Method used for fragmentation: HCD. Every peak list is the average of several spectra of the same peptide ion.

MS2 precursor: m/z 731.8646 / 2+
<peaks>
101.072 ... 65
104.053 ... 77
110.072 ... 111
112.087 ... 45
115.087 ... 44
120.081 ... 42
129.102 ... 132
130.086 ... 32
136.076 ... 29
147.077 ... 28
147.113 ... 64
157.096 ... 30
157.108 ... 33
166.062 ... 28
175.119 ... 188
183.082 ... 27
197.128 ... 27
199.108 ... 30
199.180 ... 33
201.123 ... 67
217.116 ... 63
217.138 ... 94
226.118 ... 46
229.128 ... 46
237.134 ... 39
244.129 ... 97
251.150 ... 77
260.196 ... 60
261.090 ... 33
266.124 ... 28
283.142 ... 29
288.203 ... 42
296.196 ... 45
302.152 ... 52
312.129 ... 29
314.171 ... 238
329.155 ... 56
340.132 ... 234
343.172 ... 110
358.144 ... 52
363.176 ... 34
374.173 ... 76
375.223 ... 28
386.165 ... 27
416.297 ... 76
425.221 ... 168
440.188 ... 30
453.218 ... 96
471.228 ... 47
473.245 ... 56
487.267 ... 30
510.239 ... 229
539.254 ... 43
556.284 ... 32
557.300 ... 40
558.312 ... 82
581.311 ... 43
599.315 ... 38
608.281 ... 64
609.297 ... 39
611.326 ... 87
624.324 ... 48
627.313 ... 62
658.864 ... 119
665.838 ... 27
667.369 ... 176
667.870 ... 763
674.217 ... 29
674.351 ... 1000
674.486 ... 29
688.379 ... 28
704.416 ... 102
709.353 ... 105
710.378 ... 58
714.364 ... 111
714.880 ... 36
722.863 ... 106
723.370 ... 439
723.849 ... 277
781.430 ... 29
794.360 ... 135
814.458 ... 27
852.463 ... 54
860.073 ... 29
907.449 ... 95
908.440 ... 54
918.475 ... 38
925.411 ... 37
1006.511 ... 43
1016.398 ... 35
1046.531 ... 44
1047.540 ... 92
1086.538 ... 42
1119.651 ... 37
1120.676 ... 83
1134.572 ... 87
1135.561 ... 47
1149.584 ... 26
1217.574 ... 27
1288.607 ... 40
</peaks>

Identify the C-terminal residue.
Arginine (R).

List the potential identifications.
{"N[Deamidated]GRQVIWSSGMAR": "99%"}

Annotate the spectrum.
[(175.119, "y1"), (608.281, "y6"), (794.360, "y7"), (907.449, "y8"), (1006.511, "y9"), (1134.572, "y10"), (674.351, "y12^2"), (329.155, "b3"), (556.284, "b5"), (1086.538, "b10"), (1217.574, "b11"), (609.297, "b11^2"), (1288.607, "b12"), (157.108, "y1-H2O"), (229.128, "y2-NH3"), (665.838, "y12-NH3^2"), (312.129, "b3-NH3"), (440.188, "b4-NH3"), (539.254, "b5-NH3"), (722.863, "prec-H2O^2"), (101.072, "imm. Q"), (104.053, "imm. M"), (112.087, "imm. R-NH3"), (908.440, "y8 iso1"), (1135.561, "y10 iso1")]

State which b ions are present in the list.
b3, b5, b10, b11 and b12.

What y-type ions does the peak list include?
y1, y6, y7, y8, y9, y10 and y12.

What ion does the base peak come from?
m/z 674.351 is assigned as y12^2, that is, the last 12 residues (GRQVIWSSGMAR), charge 2+.

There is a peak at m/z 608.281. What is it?
The signal at m/z 608.281 corresponds to y6, namely the last 6 residues (SSGMAR), charge 1+.